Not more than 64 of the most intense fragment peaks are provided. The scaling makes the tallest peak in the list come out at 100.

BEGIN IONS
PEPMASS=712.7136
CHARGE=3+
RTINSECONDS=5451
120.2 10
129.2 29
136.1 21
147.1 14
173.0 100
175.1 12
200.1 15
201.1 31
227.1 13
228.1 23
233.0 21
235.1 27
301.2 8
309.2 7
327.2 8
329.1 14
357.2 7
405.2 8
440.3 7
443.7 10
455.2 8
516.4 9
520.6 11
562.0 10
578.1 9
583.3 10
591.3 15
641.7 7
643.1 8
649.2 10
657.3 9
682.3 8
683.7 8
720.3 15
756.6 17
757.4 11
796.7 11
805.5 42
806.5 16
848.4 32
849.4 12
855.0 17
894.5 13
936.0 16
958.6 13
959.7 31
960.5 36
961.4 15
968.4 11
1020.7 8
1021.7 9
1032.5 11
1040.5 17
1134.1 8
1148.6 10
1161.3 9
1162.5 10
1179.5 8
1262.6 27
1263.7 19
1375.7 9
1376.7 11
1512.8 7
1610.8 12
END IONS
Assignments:
y1 +R 175.1
y3 +VM 405.2
y4 +W 591.3
y5 +E 720.3
y6 +Q 848.4
y7 +I 961.4
y8 +A 1032.5
y10 +TE 1262.6
y11 +I 1375.7
y12 +H 1512.8
y12²⁺ 757.4
y13²⁺ +P 805.5
y14²⁺ +V 855.0
y16²⁺ +QV 968.4
b2 +TV 201.1
b3 +Q 329.1
y16-H2O²⁺ 959.7
a2 173.0
a3 301.2
y6 M+1 849.4
y10 M+1 1263.7
Sequence: TVQVVPHITEAIQEWVMR (confident, 99%)
Mods: none
Precursor mass error: -0.4 ppm
Explained intensity: 45%
Bonds covered: 14 of 17
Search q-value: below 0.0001
Precursor neutral mass: 2135.119 Da

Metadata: The sample was sourced from Xenopus laevis. Conditions of this sample: material: egg extract; extract: biotinylated H3.3 N-terminal tail peptide pull-down, streptavidin beads. Protein digestion was performed with trypsin. Acquisition: HCD on Orbitrap Fusion. Fragment tolerance: 0.5 m/z.